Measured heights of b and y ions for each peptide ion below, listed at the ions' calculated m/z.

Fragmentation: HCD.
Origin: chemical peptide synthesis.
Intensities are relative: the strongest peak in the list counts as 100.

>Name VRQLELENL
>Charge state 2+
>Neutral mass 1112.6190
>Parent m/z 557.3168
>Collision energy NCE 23
#mz  relative abundance (%)  Annotation
132.102  15  y1
246.145  52  y2
256.177  5  b2
370.227  9  b6++
375.187  10  y3
434.748  17  b7++
488.271  7  y4
491.769  30  b8++
497.319  18  b4
617.314  5  y5
626.362  44  b5
739.446  50  b6
868.489  100  b7
982.532  32  b8

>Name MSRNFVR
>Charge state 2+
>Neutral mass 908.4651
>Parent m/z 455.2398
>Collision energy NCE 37
#mz  relative abundance (%)  Annotation
175.119  100  y1
219.080  3  b2
274.187  5  y2
375.181  11  b3
389.720  3  y6++
421.256  16  y3
489.224  18  b4
535.299  34  y4
636.292  37  b5
735.361  16  b6

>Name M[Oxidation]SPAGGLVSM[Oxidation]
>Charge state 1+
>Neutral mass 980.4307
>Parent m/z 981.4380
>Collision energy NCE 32
#mz  relative abundance (%)  Annotation
166.053  41  y1
235.075  27  b2
253.085  68  y2
332.127  7  b3
352.154  32  y3
403.165  19  b4
460.186  12  b5
465.238  23  y4
517.208  24  b6
522.259  12  y5
579.281  16  y6
630.292  58  b7
729.360  54  b8
747.371  100  y8
816.392  22  b9
834.403  6  y9

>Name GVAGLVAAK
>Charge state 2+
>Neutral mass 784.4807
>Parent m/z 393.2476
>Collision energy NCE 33
#mz  relative abundance (%)  Annotation
147.113  25  y1
157.097  56  b2
218.150  27  y2
228.134  6  b3
285.156  2  b4
289.187  58  y3
388.255  30  y4
501.340  10  y5
558.361  47  y6
629.398  100  y7

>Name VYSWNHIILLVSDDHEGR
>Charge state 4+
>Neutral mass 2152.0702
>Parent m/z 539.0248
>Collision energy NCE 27
#mz  relative abundance (%)  Annotation
232.140  2  y2
249.625  2  y4++
263.139  15  b2
307.138  6  y5++
408.168  11  y7++
457.702  17  y8++
498.242  3  y4
514.244  9  y9++
539.950  12  y14+++
570.786  11  y10++
601.976  8  y15+++
627.328  12  y11++
630.987  100  y16+++
683.870  3  y12++
685.341  48  y17+++
728.296  5  y6
752.399  20  y13++
809.421  4  y14++
815.328  28  y7
914.396  11  y8
1027.480  3  y9
1027.508  3  y17++
1140.564  3  y10

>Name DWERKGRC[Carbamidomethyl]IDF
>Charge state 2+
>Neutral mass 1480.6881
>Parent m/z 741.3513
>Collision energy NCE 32
#mz  relative abundance (%)  Annotation
166.086  2  y1
281.113  2  y2
302.114  6  b2
431.156  2  b3
464.741  5  b7++
526.277  17  y8++
544.756  2  b8++
590.798  2  y9++
601.298  25  b9++
658.812  100  b10++
683.838  97  y10++
710.329  2  y5
715.352  2  b5
767.350  6  y6
895.445  7  y7
928.475  1  b7

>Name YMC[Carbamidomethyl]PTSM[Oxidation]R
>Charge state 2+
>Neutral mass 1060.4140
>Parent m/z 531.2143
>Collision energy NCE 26
#mz  relative abundance (%)  Annotation
175.119  3  y1
295.111  24  b2
304.147  3  y5++
322.154  1  y2
384.162  56  y6++
409.186  3  y3
449.683  5  y7++
455.142  29  b3
510.234  4  y4
607.287  100  y5
767.317  66  y6
898.358  7  y7

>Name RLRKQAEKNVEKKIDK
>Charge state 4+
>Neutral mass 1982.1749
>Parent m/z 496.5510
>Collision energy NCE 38
#mz  relative abundance (%)  Annotation
147.113  60  y1
213.650  6  b3++
262.140  50  y2
277.698  6  b4++
316.211  9  y5++
337.545  9  b8+++
375.224  42  y3
375.560  57  b9+++
377.246  4  b6++
408.583  23  b10+++
430.266  7  y7++
441.767  36  b7++
451.597  5  b11+++
494.295  28  b12+++
503.319  41  y4
505.815  100  b8++
536.993  37  b13+++
562.836  99  b9++
574.688  52  b14+++
612.370  17  b10++
613.030  79  b15+++
631.414  36  y5
676.891  82  b11++
740.939  67  b12++
760.456  30  y6
804.986  10  b13++
859.525  8  y7